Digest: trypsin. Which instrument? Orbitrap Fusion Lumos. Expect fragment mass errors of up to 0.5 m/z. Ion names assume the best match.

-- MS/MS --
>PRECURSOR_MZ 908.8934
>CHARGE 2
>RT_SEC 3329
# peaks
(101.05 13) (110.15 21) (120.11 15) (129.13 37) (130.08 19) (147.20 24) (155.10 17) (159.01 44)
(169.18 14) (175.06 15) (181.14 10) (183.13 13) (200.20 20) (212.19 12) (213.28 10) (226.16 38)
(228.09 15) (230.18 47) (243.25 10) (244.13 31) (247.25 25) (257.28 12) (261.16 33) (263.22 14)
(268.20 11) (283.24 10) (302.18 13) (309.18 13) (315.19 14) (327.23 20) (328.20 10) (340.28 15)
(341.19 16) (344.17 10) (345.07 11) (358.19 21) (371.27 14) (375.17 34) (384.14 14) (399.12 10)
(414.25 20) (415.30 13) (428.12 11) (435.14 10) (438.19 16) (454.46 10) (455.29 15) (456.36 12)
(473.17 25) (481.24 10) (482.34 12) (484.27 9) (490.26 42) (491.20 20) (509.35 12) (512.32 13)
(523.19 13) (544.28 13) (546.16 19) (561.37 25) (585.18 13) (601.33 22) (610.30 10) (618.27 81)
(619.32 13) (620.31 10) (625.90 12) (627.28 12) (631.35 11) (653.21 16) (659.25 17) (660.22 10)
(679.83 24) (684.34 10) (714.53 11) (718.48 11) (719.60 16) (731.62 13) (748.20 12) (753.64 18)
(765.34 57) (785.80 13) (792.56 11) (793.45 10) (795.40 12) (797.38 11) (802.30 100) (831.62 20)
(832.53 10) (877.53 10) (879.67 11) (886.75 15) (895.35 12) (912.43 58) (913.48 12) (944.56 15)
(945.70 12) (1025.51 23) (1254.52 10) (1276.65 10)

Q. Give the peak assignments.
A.
- 147.20: y(1) +K
- 261.16: y(2) +N
- 375.17: y(3) +N
- 490.26: y(4) +D
- 561.37: y(5) +A
- 618.27: y(6) +G
- 765.34: y(7) +F
- 912.43: y(8) +F
- 1025.51: y(9) +I
- 159.01: b(2) +TG
- 230.18: b(3) +A
- 358.19: b(4) +Q
- 473.17: b(5) +D
- 129.13: y(1)-H2O
- 244.13: y(2)-NH3
- 544.28: y(5)-NH3
- 212.19: b(3)-H2O
- 341.19: b(4)-NH3
- 627.28: b(7)-H2O
- 120.11: imm(F)
- 619.32: y(6) isotope
- 913.48: y(8) isotope

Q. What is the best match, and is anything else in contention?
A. TGAQDGDM(ox)IFFGADNNK, probability 0.99

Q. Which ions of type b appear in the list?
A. b2, b3, b4 and b5.

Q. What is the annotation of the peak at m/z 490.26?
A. It is y(4) at m/z 490.26: the last 4 residues (DNNK), charge 1+.

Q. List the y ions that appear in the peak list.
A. y1, y2, y3, y4, y5, y6, y7, y8 and y9.

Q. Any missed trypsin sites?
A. Zero missed sites.